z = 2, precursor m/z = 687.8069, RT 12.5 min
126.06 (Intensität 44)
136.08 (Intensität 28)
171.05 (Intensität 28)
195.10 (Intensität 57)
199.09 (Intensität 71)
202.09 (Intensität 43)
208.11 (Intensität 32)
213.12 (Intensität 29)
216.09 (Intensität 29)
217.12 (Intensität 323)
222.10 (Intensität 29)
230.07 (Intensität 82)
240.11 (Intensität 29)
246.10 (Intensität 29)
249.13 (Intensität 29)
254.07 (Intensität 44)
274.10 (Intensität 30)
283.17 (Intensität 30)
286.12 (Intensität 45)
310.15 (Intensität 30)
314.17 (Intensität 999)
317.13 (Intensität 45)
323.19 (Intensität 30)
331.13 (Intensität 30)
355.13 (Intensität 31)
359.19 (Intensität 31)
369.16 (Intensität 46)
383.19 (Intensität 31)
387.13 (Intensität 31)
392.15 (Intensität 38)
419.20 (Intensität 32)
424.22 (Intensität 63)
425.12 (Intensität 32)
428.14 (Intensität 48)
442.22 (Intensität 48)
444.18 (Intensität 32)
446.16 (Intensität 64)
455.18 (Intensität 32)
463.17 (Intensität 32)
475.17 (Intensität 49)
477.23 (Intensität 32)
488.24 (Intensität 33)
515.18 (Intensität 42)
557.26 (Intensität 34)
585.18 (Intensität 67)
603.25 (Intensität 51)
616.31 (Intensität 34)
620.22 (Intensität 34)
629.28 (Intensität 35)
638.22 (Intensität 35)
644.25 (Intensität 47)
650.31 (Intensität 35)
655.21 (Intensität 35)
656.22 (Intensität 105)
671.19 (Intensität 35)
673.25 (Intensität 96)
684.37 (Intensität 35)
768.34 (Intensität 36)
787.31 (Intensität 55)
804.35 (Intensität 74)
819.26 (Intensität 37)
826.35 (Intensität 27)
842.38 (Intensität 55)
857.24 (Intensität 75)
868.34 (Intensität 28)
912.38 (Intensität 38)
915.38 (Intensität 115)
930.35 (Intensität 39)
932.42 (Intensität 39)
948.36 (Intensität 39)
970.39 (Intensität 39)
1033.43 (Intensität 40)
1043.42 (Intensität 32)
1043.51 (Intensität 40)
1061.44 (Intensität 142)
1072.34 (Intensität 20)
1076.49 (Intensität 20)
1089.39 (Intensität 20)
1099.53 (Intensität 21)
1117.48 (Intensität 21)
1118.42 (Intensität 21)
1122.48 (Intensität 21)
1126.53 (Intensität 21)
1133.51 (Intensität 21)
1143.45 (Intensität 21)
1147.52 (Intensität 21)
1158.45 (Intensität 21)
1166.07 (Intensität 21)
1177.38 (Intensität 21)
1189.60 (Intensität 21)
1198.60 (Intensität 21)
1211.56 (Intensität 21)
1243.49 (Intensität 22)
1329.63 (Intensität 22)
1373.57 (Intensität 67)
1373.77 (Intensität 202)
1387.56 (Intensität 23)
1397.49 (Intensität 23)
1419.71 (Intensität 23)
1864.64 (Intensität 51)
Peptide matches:
- DNSESSAIEQPPT (confident)
PTMs: none
Formula: C55H87N15O26
Calculated mass: 1373.5947 Da
Error: +3.3 ppm
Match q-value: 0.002
Source protein: NEDD4 family-interacting protein 2 (NDFIP2, Q9NV92)
Position in protein: 113-125
Taxon: Homo sapiens
Neutral mass: 1373.599 Da
Residues whose order the peaks leave open: D1-N2, S3-E4, P12-T13
Fragment ions: 314.17 (y3); 217.12 (y2); 1061.44 (b10); 915.38 (b9-18); 673.25 (b7-18); 230.07 (b2); 804.35 (b8); 446.16 (b4); 424.22 (y4-18); 787.31 (b8-17); 442.22 (y4); 428.14 (b4-18); 202.09 (a2); 515.18 (b5-18); 684.37 (y6); 620.22 (b6); 1043.42 (b10-18); 359.19 (int. SSAI); 331.13 (int. NSE); 1158.45 (b11)

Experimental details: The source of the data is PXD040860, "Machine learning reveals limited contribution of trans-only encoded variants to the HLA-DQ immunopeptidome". Organism of origin: Homo sapiens. Recorded for this sample: run type: fraction series; strain: IHW09031; material: HLA-homozygous B lymphoblastoid cells; medium: RPMI with 15% fetal bovine serum and sodium pyruvate; extract: HLA-DQ-bound peptides (SPVL3 antibody affinity eluate); fraction: RP-HPLC fraction 16. The peptides were not produced by a protease digestion step. Analysis was carried out on TripleTOF 5600.